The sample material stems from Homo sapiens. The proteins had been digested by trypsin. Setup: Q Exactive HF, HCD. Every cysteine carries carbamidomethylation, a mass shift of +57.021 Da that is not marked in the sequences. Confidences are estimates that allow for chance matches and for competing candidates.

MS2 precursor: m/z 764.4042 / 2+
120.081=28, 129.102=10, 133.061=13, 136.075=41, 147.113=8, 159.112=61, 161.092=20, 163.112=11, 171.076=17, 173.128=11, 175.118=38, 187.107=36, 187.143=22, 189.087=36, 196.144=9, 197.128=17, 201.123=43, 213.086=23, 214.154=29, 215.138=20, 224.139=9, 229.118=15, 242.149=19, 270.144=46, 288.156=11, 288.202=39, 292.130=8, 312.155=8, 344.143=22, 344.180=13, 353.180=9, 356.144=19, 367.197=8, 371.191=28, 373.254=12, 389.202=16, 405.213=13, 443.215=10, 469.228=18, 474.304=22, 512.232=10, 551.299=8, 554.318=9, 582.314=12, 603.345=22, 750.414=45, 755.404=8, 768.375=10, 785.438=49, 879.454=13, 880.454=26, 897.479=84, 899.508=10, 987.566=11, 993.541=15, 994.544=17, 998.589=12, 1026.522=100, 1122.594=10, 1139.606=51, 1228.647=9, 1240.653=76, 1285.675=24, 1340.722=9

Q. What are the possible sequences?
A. TSVTLEFFETVVR
ID confidence: confident, 99%

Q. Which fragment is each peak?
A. 120.081 immonium F, 159.112 int SV-CO, 161.092 a2+, 171.076 b2-H2O+, 173.128 int VT-CO, 175.118 y1+, 187.107 int SV, 187.143 int TL-CO, 189.087 b2+, 197.128 int TL-H2O, 201.123 int VT, 215.138 int TL, 270.144 b3-H2O+, 288.156 b3+, 344.180 int TLE, 367.197 y6-NH3++, 371.191 b4-H2O+, 373.254 y3+, 389.202 b4+, 474.304 y4+, 603.345 y5+, 750.414 y6+, 755.404 parent-H2O++, 880.454 y7-NH3+, 897.479 y7+, 1026.522 y8+, 1139.606 y9+, 1240.653 y10+

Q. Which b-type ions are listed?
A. b2, b3 and b4.

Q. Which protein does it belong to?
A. Exportin-T (XPOT, O43592), residues 496 to 508.

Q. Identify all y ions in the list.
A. y1, y3, y4, y5, y6, y7, y8, y9 and y10.